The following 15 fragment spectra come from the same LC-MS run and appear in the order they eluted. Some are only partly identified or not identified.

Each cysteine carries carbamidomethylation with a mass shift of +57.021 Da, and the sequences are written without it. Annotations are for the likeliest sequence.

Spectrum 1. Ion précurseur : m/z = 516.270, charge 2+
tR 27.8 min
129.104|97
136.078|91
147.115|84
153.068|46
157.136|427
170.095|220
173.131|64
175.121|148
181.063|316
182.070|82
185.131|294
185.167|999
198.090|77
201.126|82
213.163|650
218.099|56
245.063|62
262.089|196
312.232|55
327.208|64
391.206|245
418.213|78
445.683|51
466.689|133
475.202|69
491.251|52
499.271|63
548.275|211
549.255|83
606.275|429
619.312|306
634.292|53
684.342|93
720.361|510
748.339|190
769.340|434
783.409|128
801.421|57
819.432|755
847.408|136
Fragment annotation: 147.12 (y1), 391.21 (y3), 634.29 (y5), 748.34 (y6), 847.41 (y7), 185.13 (b2), 129.10 (y1-18), 327.21 (y3-64), 684.34 (y6-64), 783.41 (y7-64), 157.14 (a2)
Suggested sequence: ALVNDQPM[Oxidation]K
ID confidence: confident
Another precursor seems to contribute: VIVTAGSQEK [z=2] - 213.16 (b2), 312.23 (b3), 491.25 (y4), 548.28 (y5), 619.31 (y6), 720.36 (y7), 819.43 (y8)

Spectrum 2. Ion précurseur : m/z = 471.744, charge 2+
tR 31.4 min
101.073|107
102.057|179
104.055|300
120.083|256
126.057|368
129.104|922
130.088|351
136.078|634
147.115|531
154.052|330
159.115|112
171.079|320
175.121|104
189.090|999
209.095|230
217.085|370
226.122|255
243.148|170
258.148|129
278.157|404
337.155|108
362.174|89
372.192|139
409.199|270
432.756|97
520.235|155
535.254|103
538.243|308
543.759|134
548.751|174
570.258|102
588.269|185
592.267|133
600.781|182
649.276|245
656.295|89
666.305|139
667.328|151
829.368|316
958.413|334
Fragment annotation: 147.12 (y1), 667.33 (b5), 130.09 (y1-17), 258.15 (y2-18), 120.08 (Imm-F)
Suggested sequence: FTFRDEK
ID confidence: leaning

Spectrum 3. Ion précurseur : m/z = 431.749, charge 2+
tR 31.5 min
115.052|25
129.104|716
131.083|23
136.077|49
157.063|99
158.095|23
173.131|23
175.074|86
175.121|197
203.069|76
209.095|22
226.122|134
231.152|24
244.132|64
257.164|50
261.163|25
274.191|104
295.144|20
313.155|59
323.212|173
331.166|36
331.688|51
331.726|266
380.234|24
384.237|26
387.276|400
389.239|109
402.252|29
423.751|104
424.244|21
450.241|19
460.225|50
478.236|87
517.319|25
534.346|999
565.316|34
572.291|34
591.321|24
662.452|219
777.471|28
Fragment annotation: 175.12 (y1), 402.25 (y3), 565.32 (y4), 331.69 (y5(2+)), 158.10 (y1-17), 384.24 (y3-18), 173.13 (a2), 136.08 (Imm-Y)
Suggested sequence: LSPYVQR
ID confidence: fairly confident

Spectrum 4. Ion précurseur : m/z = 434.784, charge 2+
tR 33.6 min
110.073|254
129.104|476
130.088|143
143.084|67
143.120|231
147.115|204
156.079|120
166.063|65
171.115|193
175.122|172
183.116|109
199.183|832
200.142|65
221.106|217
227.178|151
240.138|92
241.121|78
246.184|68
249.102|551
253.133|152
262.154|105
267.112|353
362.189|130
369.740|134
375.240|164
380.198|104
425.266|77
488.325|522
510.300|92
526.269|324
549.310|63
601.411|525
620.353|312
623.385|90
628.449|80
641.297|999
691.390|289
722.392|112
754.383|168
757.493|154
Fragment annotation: 147.12 (y1), 246.18 (y2), 510.30 (b5), 623.39 (b6), 130.09 (y1-17)
Suggested sequence: EVALPIVK
ID confidence: tentative

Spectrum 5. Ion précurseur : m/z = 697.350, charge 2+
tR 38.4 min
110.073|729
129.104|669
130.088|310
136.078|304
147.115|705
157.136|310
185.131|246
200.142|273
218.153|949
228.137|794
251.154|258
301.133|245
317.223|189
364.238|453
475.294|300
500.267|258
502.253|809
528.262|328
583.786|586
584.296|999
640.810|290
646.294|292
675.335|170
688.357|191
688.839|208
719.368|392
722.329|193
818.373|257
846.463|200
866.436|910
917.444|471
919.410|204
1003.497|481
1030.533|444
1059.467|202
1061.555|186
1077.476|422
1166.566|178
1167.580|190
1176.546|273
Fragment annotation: 147.12 (y1), 218.15 (y2), 317.22 (y3), 475.29 (y5), 719.37 (y7), 866.44 (y8), 1003.50 (y9), 502.25 (y9(2+)), 1166.57 (y10), 583.79 (y10(2+)), 640.81 (y11(2+)), 228.14 (b2), 528.26 (b4), 675.34 (b5), 919.41 (b7), 1077.48 (b9), 1176.55 (b10), 129.10 (y1-18), 130.09 (y1-17), 1059.47 (b9-18), 200.14 (a2), 500.27 (a4), 688.84 (prec-17(2+)), 301.13 (int YH), 110.07 (Imm-H), 136.08 (Imm-Y)
Suggested sequence: LNYHFEDSAVAK
ID confidence: confident

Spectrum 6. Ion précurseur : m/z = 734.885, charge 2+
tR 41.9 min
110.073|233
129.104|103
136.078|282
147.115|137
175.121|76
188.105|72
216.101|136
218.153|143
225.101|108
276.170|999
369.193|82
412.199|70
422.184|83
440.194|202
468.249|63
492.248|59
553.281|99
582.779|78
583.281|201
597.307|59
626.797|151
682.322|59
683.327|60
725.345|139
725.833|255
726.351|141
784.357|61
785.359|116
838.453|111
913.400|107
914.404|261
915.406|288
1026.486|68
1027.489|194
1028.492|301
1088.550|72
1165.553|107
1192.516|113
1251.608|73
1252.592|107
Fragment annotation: 147.12 (y1), 218.15 (y2), 468.25 (y4), 369.19 (b3), 597.31 (b5), 838.45 (b8), 1088.55 (b10), 1251.61 (b11), 129.10 (y1-18), 136.08 (Imm-Y)
Suggested sequence: RPDLDAGIYSYAK
ID confidence: confident

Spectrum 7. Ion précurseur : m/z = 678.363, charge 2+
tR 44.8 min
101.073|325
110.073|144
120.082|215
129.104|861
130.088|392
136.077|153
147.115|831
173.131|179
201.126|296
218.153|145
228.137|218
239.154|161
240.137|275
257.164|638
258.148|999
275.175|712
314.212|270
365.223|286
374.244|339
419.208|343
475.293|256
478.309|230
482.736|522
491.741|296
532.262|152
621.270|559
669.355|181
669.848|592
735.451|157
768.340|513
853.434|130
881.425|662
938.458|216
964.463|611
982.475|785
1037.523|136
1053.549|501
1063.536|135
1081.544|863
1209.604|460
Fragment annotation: 147.12 (y1), 275.18 (y2), 374.24 (y3), 475.29 (y4), 735.45 (y6), 419.21 (b3), 621.27 (b5), 768.34 (b6), 881.43 (b7), 982.48 (b8), 491.74 (b8(2+)), 1081.54 (b9), 1209.60 (b10), 129.10 (y1-18), 130.09 (y1-17), 257.16 (y2-18), 258.15 (y2-17), 964.46 (b8-18), 482.74 (b8-18(2+)), 1063.54 (b9-18), 853.43 (a7), 1053.55 (a9), 669.36 (prec-18(2+)), 669.85 (prec-17(2+)), 173.13 (int TV-28), 201.13 (int TV), 228.14 (int VQ), 314.21 (int LTV), 101.07 (Imm-Q), 120.08 (Imm-F)
Suggested sequence: RFDSDFLTVQK
ID confidence: confident

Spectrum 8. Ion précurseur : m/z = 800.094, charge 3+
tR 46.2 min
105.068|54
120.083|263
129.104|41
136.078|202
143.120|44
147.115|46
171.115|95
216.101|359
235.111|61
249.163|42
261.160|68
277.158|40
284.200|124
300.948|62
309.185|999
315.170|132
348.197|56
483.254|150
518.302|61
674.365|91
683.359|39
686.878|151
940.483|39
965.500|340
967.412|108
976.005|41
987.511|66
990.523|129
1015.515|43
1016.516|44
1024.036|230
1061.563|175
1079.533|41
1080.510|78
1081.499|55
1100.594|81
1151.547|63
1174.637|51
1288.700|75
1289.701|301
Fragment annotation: 147.12 (y1), 674.37 (y6), 965.50 (y9), 483.25 (y9(2+)), 987.51 (b9), 1100.59 (b10), 129.10 (y1-18), 136.08 (Imm-Y)
Suggested sequence: EATISKEDIIYAVPGHPMVAEK
ID confidence: tentative

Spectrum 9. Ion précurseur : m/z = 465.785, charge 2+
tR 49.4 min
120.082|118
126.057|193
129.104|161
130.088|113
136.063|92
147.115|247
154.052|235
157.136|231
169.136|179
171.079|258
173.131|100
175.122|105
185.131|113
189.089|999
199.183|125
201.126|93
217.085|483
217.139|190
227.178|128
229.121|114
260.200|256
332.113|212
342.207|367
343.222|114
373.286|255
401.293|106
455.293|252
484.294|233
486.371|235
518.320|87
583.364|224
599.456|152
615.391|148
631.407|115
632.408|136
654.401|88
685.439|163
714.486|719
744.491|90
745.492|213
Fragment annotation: 147.12 (y1), 260.20 (y2), 373.29 (y3), 486.37 (y4), 599.46 (y5), 714.49 (y6), 217.09 (b2), 332.11 (b3), 129.10 (y1-18), 130.09 (y1-17), 189.09 (a2), 199.18 (int II-28), 201.13 (int DI-28), 227.18 (int II), 229.12 (int DI), 342.21 (int DII), 455.29 (int DIIL)
Suggested sequence: SEDIILLK
ID confidence: confident

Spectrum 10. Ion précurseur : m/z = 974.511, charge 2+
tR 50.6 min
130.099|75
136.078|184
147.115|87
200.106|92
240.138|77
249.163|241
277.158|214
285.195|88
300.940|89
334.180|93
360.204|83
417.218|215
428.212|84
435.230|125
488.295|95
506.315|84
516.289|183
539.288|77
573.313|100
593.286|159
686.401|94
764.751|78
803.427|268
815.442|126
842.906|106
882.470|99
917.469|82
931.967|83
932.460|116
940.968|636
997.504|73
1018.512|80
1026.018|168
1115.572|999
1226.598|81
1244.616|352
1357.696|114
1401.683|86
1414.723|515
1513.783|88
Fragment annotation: 147.12 (y1), 593.29 (y5), 803.43 (y7), 917.47 (y8), 1018.51 (y9), 1115.57 (y10), 1244.62 (y11), 1357.70 (y12), 1414.72 (y13), 1513.78 (y14), 277.16 (b2), 334.18 (b3), 435.23 (b4), 1226.60 (y11-18), 417.22 (b4-18), 516.29 (b5-18), 573.31 (b6-18), 686.40 (b7-18), 815.44 (b8-18), 249.16 (a2), 136.08 (Imm-Y)
Suggested sequence: YLGTVGLEPTNPISETEK
ID confidence: confident

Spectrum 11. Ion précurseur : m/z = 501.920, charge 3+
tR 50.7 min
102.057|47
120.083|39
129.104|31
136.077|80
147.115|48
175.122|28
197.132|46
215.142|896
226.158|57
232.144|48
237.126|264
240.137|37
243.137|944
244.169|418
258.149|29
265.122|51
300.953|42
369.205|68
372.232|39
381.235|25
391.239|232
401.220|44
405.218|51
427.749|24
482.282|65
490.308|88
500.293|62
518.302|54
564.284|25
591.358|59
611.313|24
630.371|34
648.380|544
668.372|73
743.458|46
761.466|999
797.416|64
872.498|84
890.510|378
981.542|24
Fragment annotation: 175.12 (y1), 232.14 (y2), 369.21 (y3), 668.37 (y5), 797.42 (y6), 981.54 (y8), 265.12 (b2), 611.31 (y10-18(2+)), 237.13 (a2), 102.06 (Imm-E), 136.08 (Imm-Y)
Suggested sequence: TYEEALEWIHGR
ID confidence: fairly confident

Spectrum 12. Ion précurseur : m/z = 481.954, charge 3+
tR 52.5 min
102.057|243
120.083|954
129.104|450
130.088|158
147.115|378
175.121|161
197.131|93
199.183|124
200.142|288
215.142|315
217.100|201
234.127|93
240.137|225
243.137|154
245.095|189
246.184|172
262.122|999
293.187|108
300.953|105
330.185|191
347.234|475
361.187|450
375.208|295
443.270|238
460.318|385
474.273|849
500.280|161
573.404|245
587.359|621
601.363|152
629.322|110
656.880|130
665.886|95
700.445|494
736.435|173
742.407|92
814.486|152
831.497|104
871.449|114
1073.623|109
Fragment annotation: 147.12 (y1), 246.18 (y2), 347.23 (y3), 460.32 (y4), 573.40 (y5), 831.50 (y7), 1073.62 (y9), 601.36 (y10(2+)), 665.89 (y11(2+)), 243.14 (b2), 500.28 (b4), 742.41 (b6), 871.45 (b7), 129.10 (y1-18), 130.09 (y1-17), 656.88 (y11-18(2+)), 215.14 (a2), 102.06 (Imm-E)
Suggested sequence: LEKELEELITVK
ID confidence: confident
Another precursor seems to contribute: FNLLIGER [z=2] - 175.12 (y1), 262.12 (b2), 361.19 (y3), 375.21 (b3), 474.27 (y4), 587.36 (y5), 700.45 (y6), 814.49 (y7)

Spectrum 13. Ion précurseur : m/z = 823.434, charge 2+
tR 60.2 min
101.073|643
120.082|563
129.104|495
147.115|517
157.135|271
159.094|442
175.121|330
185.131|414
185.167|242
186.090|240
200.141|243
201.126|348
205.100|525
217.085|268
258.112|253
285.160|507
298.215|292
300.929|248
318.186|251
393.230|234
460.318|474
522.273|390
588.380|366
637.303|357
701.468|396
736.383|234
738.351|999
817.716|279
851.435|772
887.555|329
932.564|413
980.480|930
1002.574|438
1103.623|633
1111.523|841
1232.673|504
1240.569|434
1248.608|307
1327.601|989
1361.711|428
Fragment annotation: 147.12 (y1), 460.32 (y4), 588.38 (y5), 701.47 (y6), 887.56 (y7), 1002.57 (y8), 1103.62 (y9), 1232.67 (y10), 1361.71 (y11), 285.16 (b3), 736.38 (y12-18(2+)), 129.10 (a2), 101.07 (Imm-Q), 159.09 (Imm-W)
Suggested sequence: VGQEETDWIQSLIK
ID confidence: confident
Another precursor seems to contribute: FGISEMEITDEAFR [z=2] - 175.12 (y1), 205.10 (b2), 318.19 (b3), 393.23 (y3), 522.27 (y4), 637.30 (y5), 738.35 (y6), 851.44 (y7), 980.48 (y8), 1111.52 (y9), 1240.57 (y10), 1327.60 (y11)

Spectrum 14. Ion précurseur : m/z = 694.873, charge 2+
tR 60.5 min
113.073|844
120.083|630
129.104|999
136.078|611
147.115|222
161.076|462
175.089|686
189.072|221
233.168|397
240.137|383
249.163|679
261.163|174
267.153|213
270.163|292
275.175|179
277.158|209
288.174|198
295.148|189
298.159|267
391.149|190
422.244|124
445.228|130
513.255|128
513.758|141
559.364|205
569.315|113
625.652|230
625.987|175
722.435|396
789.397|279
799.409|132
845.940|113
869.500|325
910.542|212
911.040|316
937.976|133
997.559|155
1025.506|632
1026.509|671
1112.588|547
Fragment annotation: 559.36 (y5), 722.44 (y6), 869.50 (y7), 997.56 (y8), 1112.59 (y9), 277.16 (b2), 249.16 (a2), 120.08 (Imm-F), 136.08 (Imm-Y)
Suggested sequence: YLDQFYALLSR
ID confidence: fairly confident
Another precursor seems to contribute: GM[Oxidation]WLFFEKPETEFFGAK [z=3] - 147.12 (y1), 275.18 (y3), 391.15 (b3), 422.24 (y4), 569.32 (y5), 799.41 (y7), 1025.51 (y9)

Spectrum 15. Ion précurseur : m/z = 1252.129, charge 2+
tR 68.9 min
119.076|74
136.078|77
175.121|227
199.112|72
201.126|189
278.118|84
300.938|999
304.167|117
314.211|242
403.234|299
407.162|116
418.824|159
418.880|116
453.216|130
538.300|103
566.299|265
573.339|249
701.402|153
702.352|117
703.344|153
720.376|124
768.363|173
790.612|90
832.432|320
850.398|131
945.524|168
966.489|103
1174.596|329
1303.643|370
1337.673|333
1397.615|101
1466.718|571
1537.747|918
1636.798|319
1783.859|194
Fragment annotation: 175.12 (y1), 304.17 (y2), 403.23 (y3), 573.34 (y5), 701.40 (y6), 832.43 (y7), 945.52 (y8), 1174.60 (y10), 1303.64 (y11), 1466.72 (y12), 1537.75 (y13), 1636.80 (y14), 1783.86 (y15), 201.13 (b2), 314.21 (b3), 720.38 (b6), 966.49 (b8), 702.35 (b6-18), 703.34 (b6-17), 850.40 (b7-17), 278.12 (int YN), 407.16 (int YNE), 136.08 (Imm-Y)
Suggested sequence: SIIYNEFVAYENDIMQGIVER
ID confidence: confident

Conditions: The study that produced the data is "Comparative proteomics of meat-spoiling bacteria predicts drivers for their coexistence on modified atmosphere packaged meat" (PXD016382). The peptides come from proteins digested with trypsin. MS/MS on Q Exactive HF-X, fragmentation by HCD.